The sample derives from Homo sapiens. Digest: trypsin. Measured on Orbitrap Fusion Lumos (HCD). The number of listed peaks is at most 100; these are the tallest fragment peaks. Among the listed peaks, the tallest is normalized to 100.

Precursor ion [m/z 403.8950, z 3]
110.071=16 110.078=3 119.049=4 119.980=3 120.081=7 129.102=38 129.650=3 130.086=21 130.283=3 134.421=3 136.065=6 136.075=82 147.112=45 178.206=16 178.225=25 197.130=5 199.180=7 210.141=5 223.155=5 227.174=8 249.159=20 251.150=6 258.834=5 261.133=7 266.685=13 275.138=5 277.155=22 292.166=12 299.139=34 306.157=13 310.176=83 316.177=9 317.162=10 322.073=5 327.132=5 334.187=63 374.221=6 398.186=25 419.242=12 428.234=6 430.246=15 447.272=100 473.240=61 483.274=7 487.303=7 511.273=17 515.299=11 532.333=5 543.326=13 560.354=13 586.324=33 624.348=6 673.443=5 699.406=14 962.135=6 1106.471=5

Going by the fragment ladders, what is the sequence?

Neutral precursor mass: 1208.663 Da, from m/z 403.8950 at charge 3+.

y ions in order from the C-terminus, measured from water plus a proton (19.018):
y1 147.112: +128.094 = K
y2 310.176: +163.064 = Y
y3 473.240: +163.064 = Y
y4 586.324: +113.084 = L/I
y5 699.406: +113.082 = L/I
Intact peptide (MH+) less the final y ion: 510.26 = a gap that this step does not resolve

Stepping through the b ions from the N-terminus, beginning from a proton (1.007):
b(n) 398.186: +397.179 = a gap that this step does not resolve
b(n) 511.273: +113.087 = L/I
b(n) 624.348: +113.075 = L/I

Partial sequence: [gap 397.179]LLLYYK. Each L may be isoleucine.

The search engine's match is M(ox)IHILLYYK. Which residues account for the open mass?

397.179 Da is M(ox)IH, whose residues add up to 397.178.
Its calculated mass is 1208.663 Da, and the precursor gives 1208.663.

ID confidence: 95%
Assignments: 147.112 [y1], 310.176 [y2], 473.240 [y3], 586.324 [y4], 699.406 [y5], 398.186 [b3], 511.273 [b4], 624.348 [b5], 129.102 [y1-H2O], 130.086 [y1-NH3], 292.166 [y2-H2O], 197.130 [b2-CH4SO], 334.187 [b3-CH4SO], 447.272 [b4-CH4SO], 560.354 [b5-CH4SO], 673.443 [b6-CH4SO], 483.274 [a4], 199.180 [IL-CO internal], 223.155 [IH-CO internal], 227.174 [IL internal], 249.159 [LY-CO internal], 251.150 [IH internal], 277.155 [LY internal], 299.139 [YY-CO internal], 327.132 [YY internal], 110.071 [Imm-H], 136.075 [Imm-Y]